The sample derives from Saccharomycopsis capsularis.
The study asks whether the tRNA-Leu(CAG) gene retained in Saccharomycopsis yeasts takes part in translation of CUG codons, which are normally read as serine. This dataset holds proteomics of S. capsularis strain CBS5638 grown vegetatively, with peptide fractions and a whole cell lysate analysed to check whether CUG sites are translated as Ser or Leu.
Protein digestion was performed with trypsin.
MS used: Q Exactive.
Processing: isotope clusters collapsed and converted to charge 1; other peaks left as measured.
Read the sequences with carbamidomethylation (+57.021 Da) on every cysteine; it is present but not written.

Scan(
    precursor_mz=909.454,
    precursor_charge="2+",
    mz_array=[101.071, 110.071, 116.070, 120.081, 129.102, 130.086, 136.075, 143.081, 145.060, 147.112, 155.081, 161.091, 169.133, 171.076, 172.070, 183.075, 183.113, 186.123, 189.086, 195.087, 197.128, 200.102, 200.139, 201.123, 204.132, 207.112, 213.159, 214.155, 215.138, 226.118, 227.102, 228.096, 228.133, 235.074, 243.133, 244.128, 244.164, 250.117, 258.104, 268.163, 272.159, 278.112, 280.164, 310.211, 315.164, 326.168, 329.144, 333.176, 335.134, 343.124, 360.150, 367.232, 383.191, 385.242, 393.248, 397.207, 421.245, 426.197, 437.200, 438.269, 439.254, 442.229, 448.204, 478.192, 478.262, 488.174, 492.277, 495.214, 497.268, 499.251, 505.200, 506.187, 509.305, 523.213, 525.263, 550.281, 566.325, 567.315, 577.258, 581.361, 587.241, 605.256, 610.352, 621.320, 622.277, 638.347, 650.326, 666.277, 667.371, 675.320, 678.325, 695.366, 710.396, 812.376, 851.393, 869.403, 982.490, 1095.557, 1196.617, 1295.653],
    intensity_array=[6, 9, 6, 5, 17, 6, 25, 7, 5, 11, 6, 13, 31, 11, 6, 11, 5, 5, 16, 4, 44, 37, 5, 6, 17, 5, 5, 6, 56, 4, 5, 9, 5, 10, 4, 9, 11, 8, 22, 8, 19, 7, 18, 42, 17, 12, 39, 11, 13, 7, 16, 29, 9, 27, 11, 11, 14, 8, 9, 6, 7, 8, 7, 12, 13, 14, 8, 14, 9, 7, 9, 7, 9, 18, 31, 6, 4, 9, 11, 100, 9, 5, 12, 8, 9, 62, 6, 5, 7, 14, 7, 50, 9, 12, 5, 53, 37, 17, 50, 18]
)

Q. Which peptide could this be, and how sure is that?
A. TSGNYVTVIGHNLEEGK (0.95) or TSGNYVTIVGHNLEEGK (0.05)
Two adjacent residues could be the other way round.

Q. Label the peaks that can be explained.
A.
147.11	y1
204.13	y2
333.18	y3
1196.62	y11
189.09	b2
360.15	b4
523.21	b5
622.28	b6
129.10	y1-18
130.09	y1-17
186.12	y2-18
315.16	y3-18
171.08	b2-18
228.10	b3-18
343.12	b4-17
505.20	b5-18
506.19	b5-17
605.26	b6-17
161.09	a2
495.21	a5
110.07	immonium H
136.08	immonium Y

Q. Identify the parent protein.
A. Ribosomal 60S subunit protein L2B (DASC09_063810, A0AAV5QVW7, Saccharomycopsis crataegensis), residues 129 to 145.

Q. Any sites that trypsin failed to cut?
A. Zero.

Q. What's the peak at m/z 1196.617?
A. The signal at m/z 1196.617 corresponds to y11, namely the last 11 residues (TVIGHNLEEGK), charge 1+.

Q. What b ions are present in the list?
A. b2, b4, b5 and b6.